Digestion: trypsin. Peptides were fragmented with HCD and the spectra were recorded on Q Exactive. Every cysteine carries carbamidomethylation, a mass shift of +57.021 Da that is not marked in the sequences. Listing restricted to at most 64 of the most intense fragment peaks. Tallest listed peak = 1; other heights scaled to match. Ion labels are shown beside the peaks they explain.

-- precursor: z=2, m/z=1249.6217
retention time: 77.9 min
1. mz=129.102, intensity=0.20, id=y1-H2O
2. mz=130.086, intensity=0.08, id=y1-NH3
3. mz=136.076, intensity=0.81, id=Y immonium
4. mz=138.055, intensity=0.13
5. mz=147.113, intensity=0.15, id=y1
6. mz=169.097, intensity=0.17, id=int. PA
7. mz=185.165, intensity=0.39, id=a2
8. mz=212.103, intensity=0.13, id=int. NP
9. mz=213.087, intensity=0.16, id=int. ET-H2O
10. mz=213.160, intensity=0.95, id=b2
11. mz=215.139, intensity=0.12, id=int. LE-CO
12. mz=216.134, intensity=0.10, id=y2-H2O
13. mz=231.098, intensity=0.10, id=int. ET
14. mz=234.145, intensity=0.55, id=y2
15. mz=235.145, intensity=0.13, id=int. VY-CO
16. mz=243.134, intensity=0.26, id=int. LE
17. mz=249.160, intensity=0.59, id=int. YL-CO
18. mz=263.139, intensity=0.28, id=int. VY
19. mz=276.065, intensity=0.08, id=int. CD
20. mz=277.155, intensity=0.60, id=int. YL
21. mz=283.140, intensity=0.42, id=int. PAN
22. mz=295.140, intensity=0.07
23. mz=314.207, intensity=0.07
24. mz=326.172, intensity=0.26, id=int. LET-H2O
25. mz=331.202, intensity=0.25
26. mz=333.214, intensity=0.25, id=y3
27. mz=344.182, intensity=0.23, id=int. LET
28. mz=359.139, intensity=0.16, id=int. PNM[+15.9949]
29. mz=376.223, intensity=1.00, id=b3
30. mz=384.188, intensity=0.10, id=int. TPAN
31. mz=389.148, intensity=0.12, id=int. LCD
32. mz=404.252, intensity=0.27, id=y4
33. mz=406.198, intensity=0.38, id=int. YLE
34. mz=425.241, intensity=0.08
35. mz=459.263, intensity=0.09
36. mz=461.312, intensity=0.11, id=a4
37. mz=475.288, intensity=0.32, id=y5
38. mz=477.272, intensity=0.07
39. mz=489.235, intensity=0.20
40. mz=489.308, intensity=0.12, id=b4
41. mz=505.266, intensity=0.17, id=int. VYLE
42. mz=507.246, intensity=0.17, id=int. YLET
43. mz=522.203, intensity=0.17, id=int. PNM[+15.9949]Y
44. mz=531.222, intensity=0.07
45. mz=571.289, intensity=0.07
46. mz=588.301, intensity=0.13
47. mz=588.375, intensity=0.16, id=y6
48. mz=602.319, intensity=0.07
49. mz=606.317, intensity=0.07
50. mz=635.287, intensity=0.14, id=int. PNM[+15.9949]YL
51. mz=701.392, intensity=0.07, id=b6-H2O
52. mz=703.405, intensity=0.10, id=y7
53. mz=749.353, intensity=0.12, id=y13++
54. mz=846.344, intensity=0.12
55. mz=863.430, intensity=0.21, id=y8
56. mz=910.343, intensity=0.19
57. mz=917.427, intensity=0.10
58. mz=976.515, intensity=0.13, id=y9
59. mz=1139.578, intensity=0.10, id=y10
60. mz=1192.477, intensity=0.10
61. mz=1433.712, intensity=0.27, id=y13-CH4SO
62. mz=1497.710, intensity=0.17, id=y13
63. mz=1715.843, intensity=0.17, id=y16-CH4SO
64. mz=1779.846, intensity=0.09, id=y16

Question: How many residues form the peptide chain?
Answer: The peptide is 22 residues long.

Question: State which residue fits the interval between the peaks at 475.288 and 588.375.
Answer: A residue mass of 113.084, that of leucine or isoleucine (L/I), matches the observed gap of 113.087.

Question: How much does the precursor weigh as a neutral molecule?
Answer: Evaluating 2 × (m/z − 1.00728) gives 2497.229 Da.

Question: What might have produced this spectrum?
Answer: IVYLETPANPNM[+15.9949]YLCDIAAVSK [99%]

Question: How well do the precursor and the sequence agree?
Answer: Calculation gives m/z 1249.6189, hence an error of +2.2 ppm.

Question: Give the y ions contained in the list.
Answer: y1, y2, y3, y4, y5, y6, y7, y8, y9, y10, y13 and y16.

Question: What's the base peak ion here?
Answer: m/z 376.223 is assigned as b3, that is, the first 3 residues (IVY), charge 1+.